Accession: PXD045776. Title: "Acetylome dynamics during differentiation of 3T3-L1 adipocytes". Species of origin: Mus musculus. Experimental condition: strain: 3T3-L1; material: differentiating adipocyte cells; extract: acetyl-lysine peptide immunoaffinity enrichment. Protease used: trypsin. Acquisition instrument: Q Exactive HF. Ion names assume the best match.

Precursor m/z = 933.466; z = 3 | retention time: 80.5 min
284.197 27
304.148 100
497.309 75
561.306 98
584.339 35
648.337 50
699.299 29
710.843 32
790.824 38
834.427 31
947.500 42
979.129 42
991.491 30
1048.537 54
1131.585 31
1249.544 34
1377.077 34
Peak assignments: b3+ 284.197 | y5-CH4SO+ 497.309 | y5+ 561.306 | y6-CH4SO+ 584.339 | y6+ 648.337 | y14-NH3++ 710.843 | y9+ 947.500 | y10+ 1048.537
Peptide call: IAVAAQNC[Carbamidomethyl]YK[Acetyl]VTNGAFTGEISPGM[Oxidation]IK - 0.60
Observed mass: 2797.376 Da